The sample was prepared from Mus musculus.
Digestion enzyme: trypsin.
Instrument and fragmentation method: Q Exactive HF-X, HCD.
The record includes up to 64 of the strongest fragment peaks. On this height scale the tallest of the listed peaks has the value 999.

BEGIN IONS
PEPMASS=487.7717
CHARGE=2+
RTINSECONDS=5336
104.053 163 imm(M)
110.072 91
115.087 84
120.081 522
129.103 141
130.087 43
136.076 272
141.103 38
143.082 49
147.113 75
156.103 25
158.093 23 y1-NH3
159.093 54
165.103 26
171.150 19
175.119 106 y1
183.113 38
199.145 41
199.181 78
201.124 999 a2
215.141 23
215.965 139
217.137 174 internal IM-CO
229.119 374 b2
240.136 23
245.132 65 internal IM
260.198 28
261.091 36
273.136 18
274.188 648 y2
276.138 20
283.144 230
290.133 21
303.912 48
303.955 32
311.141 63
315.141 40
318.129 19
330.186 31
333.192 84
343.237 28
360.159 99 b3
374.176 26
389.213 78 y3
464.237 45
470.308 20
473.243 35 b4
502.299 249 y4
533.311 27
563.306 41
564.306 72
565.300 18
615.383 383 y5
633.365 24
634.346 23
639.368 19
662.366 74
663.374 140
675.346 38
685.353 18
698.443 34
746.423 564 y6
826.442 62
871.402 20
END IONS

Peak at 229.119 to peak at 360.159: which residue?
A gap of 131.040 fits methionine (M), residue mass 131.040.

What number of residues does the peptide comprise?
8 residues long.

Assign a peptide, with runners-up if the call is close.
DIMLIDVR
Est. probability: 99%

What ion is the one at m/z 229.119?
That peak, m/z 229.119, is b2: the first 2 residues (DI), charge 1+.

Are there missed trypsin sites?
It has none.

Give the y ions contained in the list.
y1, y2, y3, y4, y5 and y6.